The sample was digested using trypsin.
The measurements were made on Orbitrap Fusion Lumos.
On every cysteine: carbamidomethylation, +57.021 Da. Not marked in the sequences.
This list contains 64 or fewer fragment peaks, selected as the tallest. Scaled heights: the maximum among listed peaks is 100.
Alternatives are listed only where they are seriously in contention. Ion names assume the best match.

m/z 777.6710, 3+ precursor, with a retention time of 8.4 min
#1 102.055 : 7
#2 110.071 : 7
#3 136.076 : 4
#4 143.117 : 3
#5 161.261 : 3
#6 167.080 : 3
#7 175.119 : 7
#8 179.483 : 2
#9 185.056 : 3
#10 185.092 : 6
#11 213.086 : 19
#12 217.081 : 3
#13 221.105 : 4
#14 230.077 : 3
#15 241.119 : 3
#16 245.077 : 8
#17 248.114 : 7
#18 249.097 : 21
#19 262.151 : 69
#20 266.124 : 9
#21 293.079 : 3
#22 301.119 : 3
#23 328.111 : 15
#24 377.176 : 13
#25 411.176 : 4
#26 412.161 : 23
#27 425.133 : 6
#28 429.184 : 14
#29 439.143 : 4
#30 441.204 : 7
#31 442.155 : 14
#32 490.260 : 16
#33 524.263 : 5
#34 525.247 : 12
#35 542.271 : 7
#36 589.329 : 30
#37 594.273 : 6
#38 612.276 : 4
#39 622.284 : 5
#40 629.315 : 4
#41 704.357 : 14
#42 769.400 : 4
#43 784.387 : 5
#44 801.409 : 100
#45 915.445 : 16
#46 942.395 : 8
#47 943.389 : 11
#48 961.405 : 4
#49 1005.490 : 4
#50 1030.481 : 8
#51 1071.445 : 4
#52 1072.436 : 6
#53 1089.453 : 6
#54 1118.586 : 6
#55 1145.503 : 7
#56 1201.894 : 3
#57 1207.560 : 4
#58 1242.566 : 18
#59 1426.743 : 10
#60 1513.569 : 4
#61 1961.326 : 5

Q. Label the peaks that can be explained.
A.
175.119: y1+
262.151: y2+
377.176: y3+
490.260: y4+
589.329: y5+
704.357: y6+
801.409: y7+
915.445: y8+
1030.481: y9+
1145.503: y10+
1242.566: y11+
266.124: b2+
429.184: b3+
542.271: b4+
1089.453: b9+
784.387: y7-NH3+
248.114: b2-H2O+
249.097: b2-NH3+
411.176: b3-H2O+
412.161: b3-NH3+
524.263: b4-H2O+
525.247: b4-NH3+
612.276: b5-NH3+
942.395: b8-H2O+
943.389: b8-NH3+
1071.445: b9-H2O+
1513.569: b13-NH3+
185.092: int(PD-CO)
213.086: int(PD)
217.081: int(SE)
230.077: int(DN)
245.077: int(ED)
328.111: int(PDD)
442.155: int(PDDN)
102.055: E immonium
110.071: H immonium
136.076: Y immonium

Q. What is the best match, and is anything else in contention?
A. QHYLSSEDEPDDNPDVLDSR - 0.99

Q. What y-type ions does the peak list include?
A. y1, y2, y3, y4, y5, y6, y7, y8, y9, y10 and y11.

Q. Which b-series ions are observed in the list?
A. b2, b3, b4 and b9.